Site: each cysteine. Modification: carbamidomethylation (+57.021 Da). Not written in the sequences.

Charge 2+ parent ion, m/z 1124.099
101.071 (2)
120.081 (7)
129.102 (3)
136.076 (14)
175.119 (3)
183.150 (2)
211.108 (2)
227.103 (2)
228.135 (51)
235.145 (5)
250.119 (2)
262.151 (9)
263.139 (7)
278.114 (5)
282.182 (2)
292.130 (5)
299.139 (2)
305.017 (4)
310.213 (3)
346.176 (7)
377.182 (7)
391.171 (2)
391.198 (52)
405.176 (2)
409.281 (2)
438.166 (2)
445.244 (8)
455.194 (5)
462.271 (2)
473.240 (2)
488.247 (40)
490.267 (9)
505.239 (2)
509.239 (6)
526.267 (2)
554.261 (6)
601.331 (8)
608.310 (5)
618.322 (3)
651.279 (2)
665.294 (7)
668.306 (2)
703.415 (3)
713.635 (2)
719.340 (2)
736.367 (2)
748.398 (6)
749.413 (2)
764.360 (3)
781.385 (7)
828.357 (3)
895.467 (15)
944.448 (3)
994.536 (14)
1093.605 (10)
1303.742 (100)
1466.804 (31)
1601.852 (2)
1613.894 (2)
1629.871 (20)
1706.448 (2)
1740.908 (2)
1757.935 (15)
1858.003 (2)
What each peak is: 175.12: y1 +R | 262.15: y2 +S | 488.25: y4 +PE | 601.33: y5 +I | 748.40: y6 +F | 895.47: y7 +F | 994.54: y8 +V | 1093.61: y9 +V | 1303.74: y11 +PI | 1466.80: y12 +Y | 1629.87: y13 +Y | 1757.94: y14 +Q | 228.14: b2 +LN | 391.20: b3 +Y | 490.27: b4 +V | 618.32: b5 +Q | 781.39: b6 +Y | 944.45: b7 +Y | 1740.91: y14-NH3 | 211.11: b2-NH3 | 473.24: b4-NH3 | 764.36: b6-NH3 | 462.27: a4 | 227.10: PE internal | 235.15: YV-CO internal | 250.12: NY-CO internal | 263.14: YV internal | 278.11: NY internal | 292.13: QY internal | 310.21: PIV internal | 377.18: NYV internal | 409.28: PIVV internal | 455.19: QYY internal | 505.24: NYVQ internal | 554.26: YVQY internal | 703.42: PIVVFF internal | 101.07: immonium Q | 120.08: immonium F | 136.08: immonium Y
Peptide call: LNYVQYYPIVVFFIPESR
Chance of being right: 99%
PTMs: none
Chemical formula: C111H159N23O27
Monoisotopic mass: 2246.1776 Da
Bonds covered: 14 of 17
Order not fixed by the main ion series: L1-N2, P8-I9, P15-E16

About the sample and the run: This one is from Homo sapiens. Recorded for this sample: material: kidney tissue; method: LC-MS/MS, Q Exactive HF. Cleaved with trypsin. Fragmentation | HCD.